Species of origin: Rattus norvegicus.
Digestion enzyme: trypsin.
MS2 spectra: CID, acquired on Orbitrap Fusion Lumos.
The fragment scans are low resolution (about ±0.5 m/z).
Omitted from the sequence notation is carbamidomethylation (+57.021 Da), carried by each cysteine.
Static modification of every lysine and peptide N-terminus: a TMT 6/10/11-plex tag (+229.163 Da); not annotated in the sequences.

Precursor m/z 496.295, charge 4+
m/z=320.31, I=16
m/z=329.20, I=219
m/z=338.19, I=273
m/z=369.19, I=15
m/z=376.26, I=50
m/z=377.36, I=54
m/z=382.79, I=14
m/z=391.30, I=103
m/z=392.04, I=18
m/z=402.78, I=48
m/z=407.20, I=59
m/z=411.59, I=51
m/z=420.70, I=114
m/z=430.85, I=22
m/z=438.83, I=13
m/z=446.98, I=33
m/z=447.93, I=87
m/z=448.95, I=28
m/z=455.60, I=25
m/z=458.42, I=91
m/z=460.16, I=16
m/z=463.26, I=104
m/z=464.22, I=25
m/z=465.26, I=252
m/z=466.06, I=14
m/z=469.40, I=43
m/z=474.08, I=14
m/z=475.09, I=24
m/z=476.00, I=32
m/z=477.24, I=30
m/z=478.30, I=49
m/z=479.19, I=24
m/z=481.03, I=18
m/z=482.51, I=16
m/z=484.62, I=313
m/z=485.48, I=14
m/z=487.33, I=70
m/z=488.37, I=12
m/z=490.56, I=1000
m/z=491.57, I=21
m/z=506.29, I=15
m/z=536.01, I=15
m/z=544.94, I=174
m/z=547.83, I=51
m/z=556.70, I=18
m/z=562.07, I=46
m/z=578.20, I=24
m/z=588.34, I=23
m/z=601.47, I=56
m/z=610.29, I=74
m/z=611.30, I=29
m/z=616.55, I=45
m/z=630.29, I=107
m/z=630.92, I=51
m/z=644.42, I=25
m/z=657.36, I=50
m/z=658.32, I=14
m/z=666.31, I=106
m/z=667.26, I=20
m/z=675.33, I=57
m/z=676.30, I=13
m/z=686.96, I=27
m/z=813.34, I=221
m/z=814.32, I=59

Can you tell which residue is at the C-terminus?
Lysine, K.

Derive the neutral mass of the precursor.
Using (m/z − 1.00728) × 4, the mass is 1981.151 Da.

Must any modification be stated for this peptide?
No, none.

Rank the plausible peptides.
LITSHLPMHLFSK (99%)

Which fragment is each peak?
m/z 376.26: y(1)
m/z 391.30: b(5)^2
m/z 420.70: b(9)^3
m/z 447.93: b(6)^2
m/z 458.42: b(10)^3
m/z 463.26: y(2)
m/z 464.22: y(2) M+1
m/z 544.94: y(7)^2
m/z 601.47: y(8)^2
m/z 610.29: y(3)
m/z 611.30: y(3) M+1
m/z 630.29: b(9)^2
m/z 644.42: b(4)

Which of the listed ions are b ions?
b4, b5, b6, b9 and b10.